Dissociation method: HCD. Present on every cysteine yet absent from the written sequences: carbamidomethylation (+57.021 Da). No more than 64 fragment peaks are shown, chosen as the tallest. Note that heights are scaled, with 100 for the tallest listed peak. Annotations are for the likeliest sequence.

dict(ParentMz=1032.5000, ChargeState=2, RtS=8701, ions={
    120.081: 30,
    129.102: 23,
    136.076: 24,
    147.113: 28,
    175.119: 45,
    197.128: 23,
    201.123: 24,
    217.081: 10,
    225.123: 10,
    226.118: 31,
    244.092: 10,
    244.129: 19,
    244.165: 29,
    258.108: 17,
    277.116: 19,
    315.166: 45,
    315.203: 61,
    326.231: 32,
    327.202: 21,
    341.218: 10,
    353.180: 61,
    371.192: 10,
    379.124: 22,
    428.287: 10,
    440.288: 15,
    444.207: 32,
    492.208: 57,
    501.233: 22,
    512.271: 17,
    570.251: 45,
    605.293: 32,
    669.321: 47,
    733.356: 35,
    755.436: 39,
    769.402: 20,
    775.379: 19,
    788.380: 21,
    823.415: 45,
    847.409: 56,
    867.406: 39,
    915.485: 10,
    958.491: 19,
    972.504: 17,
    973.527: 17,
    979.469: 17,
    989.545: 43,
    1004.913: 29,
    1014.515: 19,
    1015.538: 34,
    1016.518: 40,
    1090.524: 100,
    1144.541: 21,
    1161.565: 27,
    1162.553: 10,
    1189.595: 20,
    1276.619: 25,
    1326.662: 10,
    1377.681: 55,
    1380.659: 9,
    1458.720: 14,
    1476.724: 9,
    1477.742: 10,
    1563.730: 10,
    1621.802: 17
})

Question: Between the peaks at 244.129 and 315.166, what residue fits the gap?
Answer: Subtraction gives 71.037, which matches the residue mass of alanine (A) (71.037).

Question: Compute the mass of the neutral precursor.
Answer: From (m/z − 1.00728) × 2 we get 2062.985 Da.

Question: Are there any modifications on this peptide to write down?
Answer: Yes. Modification entry: carbamylation on the N-terminus.

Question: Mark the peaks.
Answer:
- F immonium, 120.081
- y1, 175.119
- b2-H2O, 226.118
- b2, 244.129
- AEG internal, 258.108
- b3, 315.166
- LAEG internal, 371.192
- b4, 444.207
- b5, 501.233
- b6-H2O, 570.251
- b7-H2O, 669.321
- y6, 733.356
- b8, 788.380
- y7, 847.409
- y19-H2O^2+, 958.491
- y10, 1090.524
- y11, 1189.595
- y12, 1276.619
- y13, 1377.681
- y14-H2O, 1458.720
- y14, 1476.724

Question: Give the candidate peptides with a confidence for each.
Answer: (carb)-SLAEGSVTSVGSVNPAENFR
How sure: near certain, 99%

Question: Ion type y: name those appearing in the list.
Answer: y1, y6, y7, y10, y11, y12, y13 and y14.

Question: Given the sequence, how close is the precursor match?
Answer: Since the calculated m/z is 1032.5033, the error works out to -3.2 ppm.

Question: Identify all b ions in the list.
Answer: b2, b3, b4, b5 and b8.

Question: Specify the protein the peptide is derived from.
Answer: X-ray repair cross-complementing protein 5 (XRCC5, P13010), residues 580 to 599.